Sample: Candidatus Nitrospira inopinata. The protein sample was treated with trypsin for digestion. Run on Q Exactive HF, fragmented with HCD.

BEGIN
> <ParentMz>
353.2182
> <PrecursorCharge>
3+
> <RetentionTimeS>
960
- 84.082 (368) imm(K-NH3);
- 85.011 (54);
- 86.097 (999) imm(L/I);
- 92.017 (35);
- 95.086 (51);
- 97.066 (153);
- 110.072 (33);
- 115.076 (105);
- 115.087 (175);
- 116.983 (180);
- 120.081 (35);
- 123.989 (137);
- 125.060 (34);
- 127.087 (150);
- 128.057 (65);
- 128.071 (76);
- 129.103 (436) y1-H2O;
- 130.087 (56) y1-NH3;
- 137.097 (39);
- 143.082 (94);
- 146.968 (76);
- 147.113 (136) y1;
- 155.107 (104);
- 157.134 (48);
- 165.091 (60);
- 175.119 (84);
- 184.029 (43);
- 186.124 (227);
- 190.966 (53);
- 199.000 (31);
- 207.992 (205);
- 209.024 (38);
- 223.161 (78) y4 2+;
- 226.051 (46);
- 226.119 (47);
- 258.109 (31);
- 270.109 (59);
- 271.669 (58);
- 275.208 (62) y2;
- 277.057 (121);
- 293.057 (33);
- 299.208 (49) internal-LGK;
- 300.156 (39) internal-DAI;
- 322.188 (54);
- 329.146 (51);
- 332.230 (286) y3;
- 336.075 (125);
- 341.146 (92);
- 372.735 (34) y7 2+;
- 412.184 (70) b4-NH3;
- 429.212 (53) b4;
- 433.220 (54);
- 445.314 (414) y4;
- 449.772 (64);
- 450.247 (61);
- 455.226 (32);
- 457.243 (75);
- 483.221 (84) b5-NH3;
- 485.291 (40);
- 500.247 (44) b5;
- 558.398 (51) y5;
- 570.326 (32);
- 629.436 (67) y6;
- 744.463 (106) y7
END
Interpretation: (carb)-AAKDAILGKK
Confidence in the match: 70%
Lower-ranked matches: AAK(carb)DAILGKK (20%)
The doubt is over which residue is modified.
Measured neutral mass: 1056.633 Da